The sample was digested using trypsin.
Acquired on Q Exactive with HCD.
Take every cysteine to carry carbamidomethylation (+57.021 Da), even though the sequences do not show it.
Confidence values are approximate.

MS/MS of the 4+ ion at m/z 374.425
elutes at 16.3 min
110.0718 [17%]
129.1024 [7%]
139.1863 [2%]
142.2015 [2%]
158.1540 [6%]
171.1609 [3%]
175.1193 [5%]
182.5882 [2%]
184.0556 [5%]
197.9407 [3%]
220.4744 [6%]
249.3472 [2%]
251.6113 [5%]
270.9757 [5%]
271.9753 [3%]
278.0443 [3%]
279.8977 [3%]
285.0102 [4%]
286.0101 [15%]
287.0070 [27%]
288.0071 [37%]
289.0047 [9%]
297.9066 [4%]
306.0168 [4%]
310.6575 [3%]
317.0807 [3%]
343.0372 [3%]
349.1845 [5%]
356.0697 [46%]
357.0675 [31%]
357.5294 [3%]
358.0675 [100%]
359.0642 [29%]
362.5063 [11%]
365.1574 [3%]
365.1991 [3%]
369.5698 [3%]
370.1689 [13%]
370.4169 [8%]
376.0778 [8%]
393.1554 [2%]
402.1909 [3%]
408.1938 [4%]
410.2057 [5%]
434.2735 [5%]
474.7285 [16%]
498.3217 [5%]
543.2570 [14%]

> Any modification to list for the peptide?
No modification to report.

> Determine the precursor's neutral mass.
1493.671 Da, obtained as 4 × (m/z − 1.00728).

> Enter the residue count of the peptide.
A total of 13 residues.

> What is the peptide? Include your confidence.
- QGSHHEQARDSSR | 99%

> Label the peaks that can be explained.
imm(H) 110.07, y1 175.12, y5²⁺ 310.66, y3 349.18, y9³⁺ 362.51, precursor-NH3⁴⁺ 370.17, precursor-NH3⁴⁺ 13C 370.42, b4-NH3 393.16, y10³⁺ 408.19, y7²⁺ 410.21, y8²⁺ 474.73, y9²⁺ 543.26